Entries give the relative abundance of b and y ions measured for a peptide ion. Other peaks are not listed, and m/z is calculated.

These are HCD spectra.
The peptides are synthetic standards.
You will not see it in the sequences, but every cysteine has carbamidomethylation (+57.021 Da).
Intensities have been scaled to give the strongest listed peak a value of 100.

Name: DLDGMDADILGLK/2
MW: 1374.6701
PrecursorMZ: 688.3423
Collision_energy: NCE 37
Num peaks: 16
147.1128 42 y1
229.1183 94 b2
260.1969 20 y2
317.2183 100 y3
344.1452 20 b3
401.1667 18 b4
430.3024 89 y4
532.2072 5 b5
543.3865 45 y5
658.4134 27 y6
718.2712 18 b7
729.4505 45 y7
844.4775 75 y8
975.5179 15 y9
1032.5394 45 y10
1147.5664 36 y11

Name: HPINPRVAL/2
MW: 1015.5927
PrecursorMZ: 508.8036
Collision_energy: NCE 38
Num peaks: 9
132.1019 82 y1
203.1390 3 y2
235.1190 31 b2
440.2742 4 y8(2+)
443.2563 21 b8(2+)
555.3613 33 y5
669.4042 55 y6
782.4883 43 y7
879.5411 100 y8

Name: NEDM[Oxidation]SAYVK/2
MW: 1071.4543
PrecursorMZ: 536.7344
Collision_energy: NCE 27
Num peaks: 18
147.1128 27 y1
244.0928 39 b2
246.1812 17 y2
357.6782 2 y6(2+)
359.1198 7 b3
409.2445 16 y3
415.1917 3 y7(2+)
479.7130 5 y8(2+)
480.2816 9 y4
506.1552 3 b4
567.3137 23 y5
593.1872 1 b5
664.2243 2 b6
714.3491 22 y6
827.2876 3 b7
829.3760 100 y7
926.3560 2 b8
958.4186 10 y8

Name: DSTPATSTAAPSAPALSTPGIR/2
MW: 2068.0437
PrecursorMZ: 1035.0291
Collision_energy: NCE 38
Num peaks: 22
175.1190 13 y1
203.0663 1 b2
288.2030 1 y2
304.1139 2 b3
345.2245 1 y3
401.1667 1 b4
442.2773 26 y4
472.2038 2 b5
543.3250 5 y5
573.2515 2 b6
630.3569 9 y6
660.2835 1 b7
743.4410 3 y7
814.4781 1 y8
911.5309 30 y9
982.5680 6 y10
1069.6000 6 y11
1166.6528 100 y12
1237.6899 27 y13
1308.7271 14 y14
1409.7747 5 y15
1496.8068 2 y16

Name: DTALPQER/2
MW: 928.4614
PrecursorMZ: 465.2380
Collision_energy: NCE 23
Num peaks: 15
175.1190 1 y1
217.0819 9 b2
265.1401 8 y4(2+)
288.1190 37 b3
304.1616 1 y2
321.6821 3 y5(2+)
357.2007 1 y6(2+)
401.2031 14 b4
407.7245 1 y7(2+)
432.2201 1 y3
498.2558 1 b5
529.2729 100 y4
626.3144 1 b6
642.3569 15 y5
713.3940 19 y6

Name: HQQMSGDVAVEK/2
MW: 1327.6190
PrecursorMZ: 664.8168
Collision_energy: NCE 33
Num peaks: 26
147.1128 45 y1
266.1248 100 b2
276.1554 60 y2
375.2238 35 y3
392.6558 9 b7(2+)
394.1833 19 b3
442.1900 17 b8(2+)
446.2609 30 y4
477.7085 15 b9(2+)
525.2238 16 b4
527.2427 3 b10(2+)
545.3293 33 y5
596.2874 5 y11(2+)
612.2559 6 b5
660.3563 4 y6
669.2773 3 b6
717.3777 14 y7
784.3043 59 b7
804.4098 31 y8
883.3727 35 b8
935.4503 32 y9
954.4098 71 b9
1053.4781 31 b10
1063.5088 43 y10
1182.5208 15 b11
1191.5674 18 y11

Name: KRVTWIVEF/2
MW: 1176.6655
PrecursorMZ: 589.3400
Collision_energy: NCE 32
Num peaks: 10
166.0863 72 y1
295.1288 11 y2
392.7451 15 b6(2+)
442.2793 18 b7(2+)
485.3195 8 b4
506.8005 17 b8(2+)
671.3987 33 b5
784.4828 100 b6
883.5512 94 b7
1012.5938 35 b8

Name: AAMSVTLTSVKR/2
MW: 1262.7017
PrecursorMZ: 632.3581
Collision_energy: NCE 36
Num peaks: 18
143.0815 11 b2
175.1190 30 y1
274.1220 7 b3
303.2139 3 y2
352.2267 2 y6(2+)
361.1540 8 b4
402.2823 3 y3
402.7505 5 y7(2+)
452.2847 5 y8(2+)
489.3144 12 y4
495.8008 5 y9(2+)
561.2701 3 b6
590.3621 38 y5
703.4461 34 y6
804.4938 100 y7
903.5622 32 y8
990.5942 58 y9
1121.6348 14 y10

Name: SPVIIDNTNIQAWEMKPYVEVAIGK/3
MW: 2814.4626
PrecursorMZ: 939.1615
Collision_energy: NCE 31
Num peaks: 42
147.1128 5 y1
185.0921 31 b2
204.1343 22 y2
284.1605 100 b3
317.2183 15 y3
388.2554 16 y4
397.2445 49 b4
487.3239 8 y5
488.2791 1 y9(2+)
510.3286 9 b5
552.3266 2 y10(2+)
616.3665 6 y6
617.8469 1 y11(2+)
625.3555 4 b6
682.3682 1 y12(2+)
715.4349 2 y7
739.3985 1 b7
775.4078 3 y13(2+)
810.9263 2 y14(2+)
840.4462 2 b8
874.9556 4 y15(2+)
878.4982 1 y8
931.4977 2 y16(2+)
954.4891 3 b9
975.5510 27 y9
988.5192 4 y17(2+)
1039.0430 4 y18(2+)
1067.5731 3 b10
1096.0645 6 y19(2+)
1100.5590 1 b19(2+)
1103.6459 7 y10
1153.5779 18 y20(2+)
1210.1200 19 y21(2+)
1234.6864 6 y11
1266.6620 11 y22(2+)
1266.6688 11 b12
1316.1962 3 y23(2+)
1363.7290 8 y12
1364.7225 4 y24(2+)
1549.8083 6 y13
1620.8455 6 y14
1748.9041 4 y15